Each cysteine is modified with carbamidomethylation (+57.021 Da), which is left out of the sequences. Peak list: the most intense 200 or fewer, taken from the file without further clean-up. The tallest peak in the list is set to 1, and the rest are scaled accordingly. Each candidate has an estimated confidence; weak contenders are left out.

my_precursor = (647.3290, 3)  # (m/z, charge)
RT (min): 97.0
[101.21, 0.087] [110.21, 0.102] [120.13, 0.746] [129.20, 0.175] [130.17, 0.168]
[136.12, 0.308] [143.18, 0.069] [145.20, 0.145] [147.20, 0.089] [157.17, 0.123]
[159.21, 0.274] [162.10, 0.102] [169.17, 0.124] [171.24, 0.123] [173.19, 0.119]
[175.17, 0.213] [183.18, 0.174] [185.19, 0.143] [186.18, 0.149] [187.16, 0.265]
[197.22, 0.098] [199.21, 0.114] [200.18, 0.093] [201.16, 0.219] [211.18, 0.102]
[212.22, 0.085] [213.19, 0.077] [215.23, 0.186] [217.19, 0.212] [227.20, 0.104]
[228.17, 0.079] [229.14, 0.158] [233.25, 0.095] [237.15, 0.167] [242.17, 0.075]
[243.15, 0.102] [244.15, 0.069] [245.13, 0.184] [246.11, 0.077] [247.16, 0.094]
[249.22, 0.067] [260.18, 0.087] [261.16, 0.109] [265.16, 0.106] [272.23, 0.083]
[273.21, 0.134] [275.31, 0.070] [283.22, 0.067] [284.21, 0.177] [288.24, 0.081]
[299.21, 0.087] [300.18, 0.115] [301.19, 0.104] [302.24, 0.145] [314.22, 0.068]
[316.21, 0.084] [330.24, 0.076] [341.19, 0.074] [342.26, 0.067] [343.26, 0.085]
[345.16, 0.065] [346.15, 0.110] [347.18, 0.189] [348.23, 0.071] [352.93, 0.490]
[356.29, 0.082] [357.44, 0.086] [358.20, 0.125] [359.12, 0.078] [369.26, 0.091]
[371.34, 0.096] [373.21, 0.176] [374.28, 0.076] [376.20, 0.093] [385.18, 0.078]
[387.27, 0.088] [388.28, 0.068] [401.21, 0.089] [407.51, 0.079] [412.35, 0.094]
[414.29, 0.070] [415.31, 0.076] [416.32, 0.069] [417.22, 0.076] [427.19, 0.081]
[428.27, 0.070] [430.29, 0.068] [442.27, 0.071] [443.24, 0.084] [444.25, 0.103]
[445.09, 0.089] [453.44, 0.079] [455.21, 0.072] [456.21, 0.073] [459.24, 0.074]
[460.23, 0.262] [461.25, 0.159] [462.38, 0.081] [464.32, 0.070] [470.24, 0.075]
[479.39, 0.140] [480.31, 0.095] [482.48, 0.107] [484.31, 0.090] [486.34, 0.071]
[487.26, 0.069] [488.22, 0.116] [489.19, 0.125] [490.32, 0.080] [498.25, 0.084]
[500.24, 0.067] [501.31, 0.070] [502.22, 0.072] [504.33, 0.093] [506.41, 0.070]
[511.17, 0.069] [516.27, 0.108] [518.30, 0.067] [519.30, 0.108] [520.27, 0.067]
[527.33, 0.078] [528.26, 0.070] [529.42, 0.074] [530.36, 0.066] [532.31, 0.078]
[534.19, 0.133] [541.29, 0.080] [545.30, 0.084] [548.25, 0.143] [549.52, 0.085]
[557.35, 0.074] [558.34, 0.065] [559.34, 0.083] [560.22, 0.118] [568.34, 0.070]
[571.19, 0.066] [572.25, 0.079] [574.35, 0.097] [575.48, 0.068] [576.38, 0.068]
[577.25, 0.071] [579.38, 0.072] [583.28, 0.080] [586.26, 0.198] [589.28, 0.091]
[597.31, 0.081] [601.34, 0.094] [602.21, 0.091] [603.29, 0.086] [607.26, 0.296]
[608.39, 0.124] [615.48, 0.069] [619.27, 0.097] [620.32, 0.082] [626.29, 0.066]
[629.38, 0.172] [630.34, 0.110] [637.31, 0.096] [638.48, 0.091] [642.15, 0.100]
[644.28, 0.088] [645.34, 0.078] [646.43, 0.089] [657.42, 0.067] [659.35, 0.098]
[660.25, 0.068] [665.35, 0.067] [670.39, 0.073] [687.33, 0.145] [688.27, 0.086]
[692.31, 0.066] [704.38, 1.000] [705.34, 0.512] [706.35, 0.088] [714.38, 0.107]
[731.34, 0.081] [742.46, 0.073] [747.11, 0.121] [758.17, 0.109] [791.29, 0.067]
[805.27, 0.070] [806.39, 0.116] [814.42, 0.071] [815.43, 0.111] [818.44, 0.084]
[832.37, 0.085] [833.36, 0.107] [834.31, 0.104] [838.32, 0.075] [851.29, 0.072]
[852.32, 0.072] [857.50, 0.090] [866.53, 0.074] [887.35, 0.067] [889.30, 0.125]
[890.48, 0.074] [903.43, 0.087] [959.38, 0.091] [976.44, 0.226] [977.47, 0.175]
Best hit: YTVDWWLSGQPFLTAR
Estimated confidence: confident
Next best: none
Modified residues: none
Formula: C93H130N22O24
Precursor mass error: +1.2 ppm
Explained intensity: 25%
Bonds covered: 11 of 15
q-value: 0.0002
Stretches of unproven order: Y1-T2, V3-D4, S8-G9, T14-A15
Fragment assignments: 175.17: y1, 347.18: y3, 460.23: y4, 607.26: y5, 704.38: y6, 352.93: y6++, 832.37: y7, 976.44: y9, 545.30: y10++, 731.34: y12++, 265.16: b2, 665.35: b5, 851.29: b6, 229.14: y2-NH3, 442.27: y4-H2O, 443.24: y4-NH3, 814.42: y7-H2O, 815.43: y7-NH3, 346.15: b3-H2O, 833.36: b6-H2O, 120.13: immonium F, 136.12: immonium Y, 608.39: y5 isotope, 705.34: y6 isotope, 977.47: y9 isotope

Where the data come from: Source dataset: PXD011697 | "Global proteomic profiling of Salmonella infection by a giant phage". The origin of the sample is Salmonella phage SPN3US. Recorded for this sample: material: cells; medium: M9CA medium with glucose. Cleavage enzyme: trypsin. Spectra were acquired on Orbitrap Fusion Lumos. Fragment tolerance: 0.5 m/z.